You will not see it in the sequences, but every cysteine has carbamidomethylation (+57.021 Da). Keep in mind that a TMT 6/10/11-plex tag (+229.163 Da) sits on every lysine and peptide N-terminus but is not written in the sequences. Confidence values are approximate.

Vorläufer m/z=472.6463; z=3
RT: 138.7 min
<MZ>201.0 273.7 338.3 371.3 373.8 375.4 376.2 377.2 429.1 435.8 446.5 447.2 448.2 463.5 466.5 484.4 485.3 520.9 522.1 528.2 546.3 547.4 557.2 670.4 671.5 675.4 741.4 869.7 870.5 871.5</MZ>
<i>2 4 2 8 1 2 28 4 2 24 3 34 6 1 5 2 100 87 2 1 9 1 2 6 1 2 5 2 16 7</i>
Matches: {"TLLLAEVAK": "99%"}
Modifications: only the fixed ones; Precursor error: +0.4 ppm; Intensity explained: 94%; Cleavages seen: 5 of 8; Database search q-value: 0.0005; Precursor neutral mass: 1414.917 Da
Fragment assignments: 485.3 b7 2+, 520.9 b8 2+, 447.2 y2, 376.2 y1, 435.8 b6 2+, 870.5 b6, 546.3 y3, 371.3 b5 2+, 871.5 b6 13C, 670.4 b4, 448.2 y2 13C, 741.4 b5, 466.5 p-H2O 3+, 377.2 y1 13C, 273.7 y3 2+, 547.4 y3 13C, 671.5 b4 13C

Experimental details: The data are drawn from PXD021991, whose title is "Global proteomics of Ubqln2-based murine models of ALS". Species listed for the study: Homo sapiens and Mus musculus. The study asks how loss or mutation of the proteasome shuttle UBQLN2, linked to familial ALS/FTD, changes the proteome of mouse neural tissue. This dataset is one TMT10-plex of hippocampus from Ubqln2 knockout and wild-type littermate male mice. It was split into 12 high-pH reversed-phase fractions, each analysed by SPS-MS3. Urea lysis, reduction/alkylation, methanol-chloroform precipitation, LysC/trypsin digestion, TMT10-plex labelling, basic-pH reversed-phase fractionation (12 fractions), nanoLC C18 with SPS-MS3 on an Orbitrap Fusion. Experimental condition: material: hippocampus; tmt channels: Ubqln2 knockout and wild type littermates mixed; method: TMT10-plex SPS-MS3, Orbitrap Fusion; fraction: 6. Protease: trypsin. Note that fragmentation was by CID. Expect fragment mass errors of up to 0.5 m/z.